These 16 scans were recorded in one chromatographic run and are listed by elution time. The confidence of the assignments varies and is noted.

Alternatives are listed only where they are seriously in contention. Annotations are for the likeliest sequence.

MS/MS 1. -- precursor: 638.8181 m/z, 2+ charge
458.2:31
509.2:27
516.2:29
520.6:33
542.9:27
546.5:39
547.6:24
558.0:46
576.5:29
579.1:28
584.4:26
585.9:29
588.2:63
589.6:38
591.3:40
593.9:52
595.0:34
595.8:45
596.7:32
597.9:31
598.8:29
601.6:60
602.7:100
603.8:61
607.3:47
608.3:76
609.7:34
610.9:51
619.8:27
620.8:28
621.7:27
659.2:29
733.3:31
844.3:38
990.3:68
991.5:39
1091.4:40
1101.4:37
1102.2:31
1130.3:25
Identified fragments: 458.2 is b4 | 584.4 is b6-18
Match: KLESSGAQGEASL
Match confidence: 0.45
Also possible: KLESSGAQGEASI (prob. 0.45)
The I/L forms fit the peaks equally well.

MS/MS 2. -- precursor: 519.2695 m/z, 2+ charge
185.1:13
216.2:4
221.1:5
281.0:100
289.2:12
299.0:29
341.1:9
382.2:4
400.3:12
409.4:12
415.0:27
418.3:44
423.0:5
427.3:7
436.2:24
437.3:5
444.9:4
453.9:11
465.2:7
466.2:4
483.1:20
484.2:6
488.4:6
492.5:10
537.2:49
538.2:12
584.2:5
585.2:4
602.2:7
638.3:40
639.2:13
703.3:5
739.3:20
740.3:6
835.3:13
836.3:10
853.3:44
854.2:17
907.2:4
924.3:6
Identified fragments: 289.2 is y3 +GGR | 436.2 is y4 +F | 537.2 is y5 +T | 638.3 is y6 +T | 739.3 is y7 +T | 853.3 is y8 +N | 427.3 is y8^2 | 924.3 is y9 +A | 185.1 is b2 +IA | 299.0 is b3 +N | 400.3 is b4 +T | 602.2 is b6 +TT | 907.2 is y9-17 | 453.9 is y9-18^2 | 281.0 is b3-18 | 382.2 is b4-18 | 483.1 is b5-18 | 584.2 is b6-18 | 418.3 is y4-18 or y8-18^2 | 835.3 is y8-18 or a9 | 437.3 is y4 13C | 538.2 is y5 13C | 639.2 is y6 13C | 740.3 is y7 13C | 854.2 is y8 13C
Match: IANTTTFGGR
Match confidence: 0.99
Also possible: n/a

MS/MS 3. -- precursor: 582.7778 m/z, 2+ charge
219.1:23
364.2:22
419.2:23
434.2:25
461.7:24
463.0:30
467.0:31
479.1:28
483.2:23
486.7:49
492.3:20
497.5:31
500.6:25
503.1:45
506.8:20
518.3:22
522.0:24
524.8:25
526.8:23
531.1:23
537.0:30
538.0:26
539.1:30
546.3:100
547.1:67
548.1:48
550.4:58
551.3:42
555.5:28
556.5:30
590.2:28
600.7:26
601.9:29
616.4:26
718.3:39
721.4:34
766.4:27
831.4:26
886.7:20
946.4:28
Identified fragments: 503.1 is y4 | 590.2 is y5 +S | 718.3 is y6 +Q | 831.4 is y7 +L | 946.4 is y8 +D | 219.1 is b2 +M[+15.9949]A | 419.2 is a4
Match: M[+15.9949]ADLQSQLDK
Match confidence: 0.99
Also possible: n/a

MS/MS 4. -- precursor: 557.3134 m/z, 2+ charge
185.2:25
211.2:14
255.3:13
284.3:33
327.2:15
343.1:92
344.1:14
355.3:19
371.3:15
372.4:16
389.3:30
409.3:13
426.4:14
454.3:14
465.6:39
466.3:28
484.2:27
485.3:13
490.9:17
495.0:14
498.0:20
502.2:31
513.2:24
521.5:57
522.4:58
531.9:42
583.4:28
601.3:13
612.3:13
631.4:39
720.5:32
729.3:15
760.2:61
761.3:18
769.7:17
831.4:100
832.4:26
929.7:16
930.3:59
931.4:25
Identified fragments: 389.3 is y3 +NQK | 502.2 is y4 +L | 601.3 is y5 +V | 729.3 is y6 +Q | 929.7 is y8 +EA | 465.6 is y8^2 | 185.2 is b2 +LA | 513.2 is b5 +EAQ | 612.3 is b6 +V | 371.3 is y3-18 | 484.2 is y4-18
Match: LAEAQVLNQK
Match confidence: 0.99
Also possible: n/a

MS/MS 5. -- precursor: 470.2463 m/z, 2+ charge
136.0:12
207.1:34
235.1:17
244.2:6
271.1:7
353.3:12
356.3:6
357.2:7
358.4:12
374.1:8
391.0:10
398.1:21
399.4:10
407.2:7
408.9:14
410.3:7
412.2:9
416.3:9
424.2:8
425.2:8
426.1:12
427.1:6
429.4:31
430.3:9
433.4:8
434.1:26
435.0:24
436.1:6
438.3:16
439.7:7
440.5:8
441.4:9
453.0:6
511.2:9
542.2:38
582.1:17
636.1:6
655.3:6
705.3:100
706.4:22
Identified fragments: 244.2 is y2 +PK | 429.4 is y4 +AN | 542.2 is y5 +L | 705.3 is y6 +Y | 353.3 is y6^2 | 235.1 is b2 +AY | 398.1 is b3 +Y | 511.2 is b4 +L | 582.1 is b5 +A | 412.2 is y4-17 | 207.1 is a2 | 136.0 is immonium Y | 430.3 is y4 13C | 706.4 is y6 13C
Match: AYYLANPK
Match confidence: 0.99
Also possible: n/a

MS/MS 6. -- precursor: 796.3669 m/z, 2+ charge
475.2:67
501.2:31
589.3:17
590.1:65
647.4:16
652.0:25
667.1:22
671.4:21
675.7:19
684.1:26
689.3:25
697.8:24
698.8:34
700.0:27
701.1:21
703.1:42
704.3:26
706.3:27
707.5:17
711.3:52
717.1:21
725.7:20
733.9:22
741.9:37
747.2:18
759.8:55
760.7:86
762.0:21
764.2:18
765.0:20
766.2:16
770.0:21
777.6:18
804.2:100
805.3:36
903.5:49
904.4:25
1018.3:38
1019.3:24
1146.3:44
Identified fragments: 475.2 is y4 | 590.1 is y5 +D | 703.1 is y6 +L | 804.2 is y7 +T | 903.5 is y8 +V | 1018.3 is y9 +D | 1146.3 is y10 +Q | 647.4 is y11^2 +M[+15.9949] | 675.7 is y12^2 +G | 711.3 is y13^2 +A | 689.3 is b7 | 805.3 is y7 13C | 904.4 is y8 13C | 1019.3 is y9 13C
Match: VAAGM[+15.9949]QDVTLDGQDR
Match confidence: 0.99
Also possible: n/a

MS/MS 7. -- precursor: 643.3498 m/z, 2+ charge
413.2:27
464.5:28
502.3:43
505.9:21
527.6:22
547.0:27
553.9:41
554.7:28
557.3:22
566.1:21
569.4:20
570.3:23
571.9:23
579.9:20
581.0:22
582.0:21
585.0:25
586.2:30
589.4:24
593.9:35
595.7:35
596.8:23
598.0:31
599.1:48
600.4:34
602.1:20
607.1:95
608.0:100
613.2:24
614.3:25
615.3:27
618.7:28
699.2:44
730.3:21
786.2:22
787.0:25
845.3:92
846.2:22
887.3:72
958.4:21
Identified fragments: 699.2 is y7 | 786.2 is y8 +S | 887.3 is y9 +T | 569.4 is b6-18
Match: TLAITSPTPEAGK
Match confidence: 0.90
Also possible: n/a

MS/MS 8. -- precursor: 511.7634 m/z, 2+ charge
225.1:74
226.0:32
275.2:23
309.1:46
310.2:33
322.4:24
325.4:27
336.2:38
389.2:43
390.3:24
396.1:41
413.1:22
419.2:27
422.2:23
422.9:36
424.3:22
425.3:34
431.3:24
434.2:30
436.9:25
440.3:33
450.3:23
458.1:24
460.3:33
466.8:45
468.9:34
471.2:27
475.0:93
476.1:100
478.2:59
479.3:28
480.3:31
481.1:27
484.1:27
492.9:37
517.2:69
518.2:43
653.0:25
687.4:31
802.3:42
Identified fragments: 275.2 is y2 +KK | 460.3 is y4 +NA | 687.4 is y7 +GAV | 802.3 is y8 +D | 336.2 is b3 +YGD
Match: YGDGAVNAKK
Match confidence: 0.90
Also possible: n/a

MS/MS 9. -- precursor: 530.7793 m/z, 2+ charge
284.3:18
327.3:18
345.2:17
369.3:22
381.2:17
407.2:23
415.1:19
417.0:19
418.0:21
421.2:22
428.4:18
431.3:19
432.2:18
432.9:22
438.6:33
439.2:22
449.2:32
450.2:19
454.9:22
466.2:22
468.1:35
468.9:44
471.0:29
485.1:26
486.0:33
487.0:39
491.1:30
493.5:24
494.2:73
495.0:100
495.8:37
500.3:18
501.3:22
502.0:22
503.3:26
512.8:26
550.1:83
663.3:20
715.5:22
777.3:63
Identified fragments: 449.2 is y4 | 550.1 is y5 +T | 663.3 is y6 +L | 777.3 is y7 +N | 438.6 is y8^2 +V | 284.3 is b3 +ALV | 381.2 is b4-17
Match: ALVNLTC[+57.0215]GGR
Match confidence: 0.99
Also possible: n/a

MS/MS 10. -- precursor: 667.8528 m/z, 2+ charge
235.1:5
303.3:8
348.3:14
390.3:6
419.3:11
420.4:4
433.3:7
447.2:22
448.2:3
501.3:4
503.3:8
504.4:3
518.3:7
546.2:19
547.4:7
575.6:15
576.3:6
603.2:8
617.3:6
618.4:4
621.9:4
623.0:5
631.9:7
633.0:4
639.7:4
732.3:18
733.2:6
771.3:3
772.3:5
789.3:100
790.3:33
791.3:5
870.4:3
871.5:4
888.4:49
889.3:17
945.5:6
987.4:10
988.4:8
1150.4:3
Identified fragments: 390.3 is y3 +NTR | 503.3 is y4 +I | 617.3 is y5 +N | 732.3 is y6 +D | 789.3 is y7 +G | 888.4 is y8 +V | 987.4 is y9 +V | 1150.4 is y10 +Y | 575.6 is y10^2 | 348.3 is b3 +LAY | 447.2 is b4 +V | 546.2 is b5 +V | 603.2 is b6 +G | 945.5 is b9 +DNI | 771.3 is y7-18 | 772.3 is y7-17 | 870.4 is y8-18 | 871.5 is y8-17 | 419.3 is a4 | 518.3 is a5 | 448.2 is b4 13C | 504.4 is y4 13C | 547.4 is b5 13C | 733.2 is y6 13C | 790.3 is y7 13C | 889.3 is y8 13C | 988.4 is y9 13C
Match: LAYVVGDNINTR
Match confidence: 0.99
Also possible: n/a

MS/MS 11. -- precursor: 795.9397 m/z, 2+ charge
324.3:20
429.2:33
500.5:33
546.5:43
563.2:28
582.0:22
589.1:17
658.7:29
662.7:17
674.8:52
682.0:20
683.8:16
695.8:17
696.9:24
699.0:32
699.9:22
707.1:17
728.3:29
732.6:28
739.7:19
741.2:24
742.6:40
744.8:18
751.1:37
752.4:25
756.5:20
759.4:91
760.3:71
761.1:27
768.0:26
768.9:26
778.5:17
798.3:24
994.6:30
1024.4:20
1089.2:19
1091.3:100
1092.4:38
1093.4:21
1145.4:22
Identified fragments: 429.2 is y4 | 798.3 is y8 | 994.6 is y10 +PV | 546.5 is y11^2 +P | 674.8 is y14^2 +IGS | 500.5 is y5 or b5 | 1091.3 is y11 or b11
Match: EIIGSPPVANIAPGQK
Match confidence: 0.90
Also possible: n/a

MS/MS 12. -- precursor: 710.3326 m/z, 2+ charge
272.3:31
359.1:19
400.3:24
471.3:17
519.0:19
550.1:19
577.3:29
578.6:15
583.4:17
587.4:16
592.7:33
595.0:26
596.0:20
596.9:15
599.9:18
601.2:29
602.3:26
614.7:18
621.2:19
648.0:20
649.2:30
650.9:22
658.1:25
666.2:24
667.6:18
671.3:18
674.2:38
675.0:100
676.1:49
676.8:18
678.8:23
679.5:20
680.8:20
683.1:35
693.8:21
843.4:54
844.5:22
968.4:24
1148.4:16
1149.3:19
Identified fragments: 272.3 is y2 +PR | 400.3 is y3 +Q | 471.3 is y4 +A | 843.4 is y7 +PFQ | 675.0 is y11^2 | 577.3 is b5 | 674.2 is b6 +P | 1148.4 is b10 | 844.5 is y7 13C
Match: AFQDDPFQAQPR
Match confidence: 0.99
Also possible: n/a

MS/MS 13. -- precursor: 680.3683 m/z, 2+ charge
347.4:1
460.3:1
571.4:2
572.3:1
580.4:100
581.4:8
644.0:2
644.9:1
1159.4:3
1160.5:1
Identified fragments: 460.3 is y4 | 1159.4 is y11 | 580.4 is y11^2 | 1160.5 is y11 13C
Match: TVPGAAQQFLATR
Match confidence: 0.90
Also possible: n/a

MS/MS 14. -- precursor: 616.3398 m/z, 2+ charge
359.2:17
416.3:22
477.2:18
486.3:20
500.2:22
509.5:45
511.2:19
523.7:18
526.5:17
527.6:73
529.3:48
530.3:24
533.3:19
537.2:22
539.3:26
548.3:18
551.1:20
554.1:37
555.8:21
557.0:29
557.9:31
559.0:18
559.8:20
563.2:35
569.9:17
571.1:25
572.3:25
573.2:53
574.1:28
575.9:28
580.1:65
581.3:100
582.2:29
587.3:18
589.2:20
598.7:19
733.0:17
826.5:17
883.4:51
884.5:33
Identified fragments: 416.3 is y3 +QLR | 529.3 is y4 +L | 826.5 is y7 +PTV | 883.4 is y8 +G | 587.3 is b6-17 | 884.5 is y8 13C
Match: NAYGPTVLQLR
Match confidence: 0.90
Also possible: n/a

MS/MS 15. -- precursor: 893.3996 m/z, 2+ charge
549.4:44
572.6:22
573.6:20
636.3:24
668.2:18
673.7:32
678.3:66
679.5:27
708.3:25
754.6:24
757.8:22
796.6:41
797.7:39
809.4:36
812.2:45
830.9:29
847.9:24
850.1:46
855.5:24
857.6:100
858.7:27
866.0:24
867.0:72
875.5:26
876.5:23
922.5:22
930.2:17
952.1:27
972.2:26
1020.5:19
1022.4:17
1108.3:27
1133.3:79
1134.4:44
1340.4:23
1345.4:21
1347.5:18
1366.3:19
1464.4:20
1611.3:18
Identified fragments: 549.4 is y4 | 678.3 is y5 +E | 1133.3 is y10 | 1345.4 is y12 +PD | 673.7 is y12^2 | 952.1 is b10 | 1108.3 is b12 +GV | 1464.4 is b15 +EQV | 636.3 is b7-17 | 1347.5 is b14-18 | 679.5 is y5 13C | 1134.4 is y10 13C
Match: [-17.0265]-QAGSNPDPDSGVEQVFR
Match confidence: 0.90
Also possible: n/a

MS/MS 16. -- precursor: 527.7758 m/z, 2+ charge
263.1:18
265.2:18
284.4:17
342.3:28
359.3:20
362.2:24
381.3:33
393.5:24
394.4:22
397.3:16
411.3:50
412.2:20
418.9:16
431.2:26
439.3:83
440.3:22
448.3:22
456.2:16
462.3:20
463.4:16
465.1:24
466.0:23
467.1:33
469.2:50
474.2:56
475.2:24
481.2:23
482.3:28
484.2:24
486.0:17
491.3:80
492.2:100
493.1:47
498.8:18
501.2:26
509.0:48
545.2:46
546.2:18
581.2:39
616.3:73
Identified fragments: 359.3 is y3 +ALR | 474.2 is y4 +D | 545.2 is y5 +A | 616.3 is y6 +A | 439.3 is b4 | 581.2 is b6 +AA | 456.2 is y4-18 | 492.2 is b5-18 | 440.3 is b4 13C | 475.2 is y4 13C | 546.2 is y5 13C
Match: [-17.0265]-QLDVAADALR
Match confidence: 0.90
Also possible: n/a

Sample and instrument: The sample under study is from Pseudomonas putida KT2440. Pull-down eluates or isolated PHA granules run briefly on SDS-PAGE, two gel slices trypsin-digested; nanoLC on Acclaim PepMap C18 (110 min gradient), LTQ-Orbitrap Velos positive mode, top-15 CID. The sample: strain: KT2440; material: PHA granules; medium: M63 nitrogen-limited minimal medium with 15 mM sodium octanoate; time: 24 hours; extract: glycerol gradient granule isolation. The protease used was trypsin. Run on LTQ Orbitrap Velos, fragmented with CID. MS2 resolution: low (0.5 m/z tolerance).